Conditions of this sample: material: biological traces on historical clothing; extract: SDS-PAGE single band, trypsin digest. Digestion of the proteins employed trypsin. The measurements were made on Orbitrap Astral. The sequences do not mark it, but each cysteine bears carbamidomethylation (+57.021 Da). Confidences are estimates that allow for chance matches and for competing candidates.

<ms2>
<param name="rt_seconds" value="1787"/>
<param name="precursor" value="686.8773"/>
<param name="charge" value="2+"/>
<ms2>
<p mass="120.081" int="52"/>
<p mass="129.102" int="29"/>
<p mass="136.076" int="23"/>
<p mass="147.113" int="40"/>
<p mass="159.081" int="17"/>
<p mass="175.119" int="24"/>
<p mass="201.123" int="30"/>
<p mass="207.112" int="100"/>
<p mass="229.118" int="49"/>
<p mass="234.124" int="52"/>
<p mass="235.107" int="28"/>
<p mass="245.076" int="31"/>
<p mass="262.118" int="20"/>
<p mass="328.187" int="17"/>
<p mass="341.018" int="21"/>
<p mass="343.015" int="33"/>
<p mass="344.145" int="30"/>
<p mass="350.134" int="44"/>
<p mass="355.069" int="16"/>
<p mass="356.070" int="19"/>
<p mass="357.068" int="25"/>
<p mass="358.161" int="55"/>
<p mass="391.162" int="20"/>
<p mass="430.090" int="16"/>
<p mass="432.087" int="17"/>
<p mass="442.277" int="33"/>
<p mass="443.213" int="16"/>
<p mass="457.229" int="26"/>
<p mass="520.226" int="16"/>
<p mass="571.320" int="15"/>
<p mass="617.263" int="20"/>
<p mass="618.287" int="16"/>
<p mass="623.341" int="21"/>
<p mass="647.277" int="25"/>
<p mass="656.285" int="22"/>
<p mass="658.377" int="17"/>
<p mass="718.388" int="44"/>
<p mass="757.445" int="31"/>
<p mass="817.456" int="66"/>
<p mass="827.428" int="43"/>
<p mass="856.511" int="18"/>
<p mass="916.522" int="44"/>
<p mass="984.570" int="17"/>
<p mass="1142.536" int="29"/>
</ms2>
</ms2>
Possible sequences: {"IDEVVVFEPLGR": "99%"}
Mods: none
Calculated mass: 1371.7398 Da
Precursor error: +0.2 ppm
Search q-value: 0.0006
Ion assignments:
ion	m/z
Imm-F	120.081
y1	175.119
a2	201.123
b2	229.118
int(EVV)	328.187
int(DEV)	344.145
b3	358.161
y4	442.277
int(DEVV)	443.213
b4	457.229
y5	571.320
y6	718.388
y7	817.456
y8	916.522
Looks chimeric with: NFEQVVVDLSPK (2+), giving y1 147.113, b2 262.118, b3 391.162, b5 618.287, y6 658.377, y7 757.445, y8 856.511, y9 984.570